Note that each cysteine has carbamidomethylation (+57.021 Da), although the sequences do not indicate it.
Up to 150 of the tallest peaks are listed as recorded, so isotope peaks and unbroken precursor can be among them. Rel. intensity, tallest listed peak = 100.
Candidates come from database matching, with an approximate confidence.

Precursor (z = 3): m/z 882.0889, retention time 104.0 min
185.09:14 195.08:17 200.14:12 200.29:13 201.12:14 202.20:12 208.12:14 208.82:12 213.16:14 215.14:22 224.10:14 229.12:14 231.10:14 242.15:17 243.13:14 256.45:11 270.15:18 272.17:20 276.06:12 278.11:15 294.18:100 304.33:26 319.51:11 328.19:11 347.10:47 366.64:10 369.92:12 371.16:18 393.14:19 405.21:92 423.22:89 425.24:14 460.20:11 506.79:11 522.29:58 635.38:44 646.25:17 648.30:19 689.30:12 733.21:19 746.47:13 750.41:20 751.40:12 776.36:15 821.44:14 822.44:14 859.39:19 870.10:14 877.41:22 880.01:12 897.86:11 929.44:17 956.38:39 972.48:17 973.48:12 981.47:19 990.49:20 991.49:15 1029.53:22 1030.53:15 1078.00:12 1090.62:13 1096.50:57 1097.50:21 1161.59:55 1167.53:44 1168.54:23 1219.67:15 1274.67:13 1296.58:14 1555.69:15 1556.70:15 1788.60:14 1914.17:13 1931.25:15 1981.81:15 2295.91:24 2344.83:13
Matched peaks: DL-28 internal at 201.12, LV internal at 213.16, TL internal at 215.14, DL internal at 229.12, TE internal at 231.10, LQ internal at 242.15, DC internal at 276.06, YN internal at 278.11, y(2) at 294.18, DLV internal at 328.19, ADC internal at 347.10, YND internal at 393.14, y(3)-18 at 405.21, y(3) at 423.22, y(4) at 522.29, y(5) at 635.38, b(6) at 648.30, y(6) at 750.41, y(6) 13C at 751.40, b(7) at 776.36, y(7) at 821.44, y(7) 13C at 822.44, b(8)-18 at 859.39, b(8) at 877.41, b(9)-18 at 972.48, b(9)-18 13C at 973.48, y(8) at 981.47, b(9) at 990.49, b(9) 13C at 991.49, y(9) at 1096.50, y(9) 13C at 1097.50, y(10) at 1167.53, y(10) 13C at 1168.54, y(11) at 1296.58, y(14) at 1555.69, y(14) 13C at 1556.70
Interpretation: AAYNDLQTLVASTEADCADLVEFK (0.99)
Modifications: only the fixed ones
Mass error: +2.8 ppm
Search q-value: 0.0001
Precursor neutral mass: 2643.245 Da
Stretches of unproven order: A1-L6, A11-T13, F23-K24

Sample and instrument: Digestion was done with trypsin. Acquired on Q Exactive.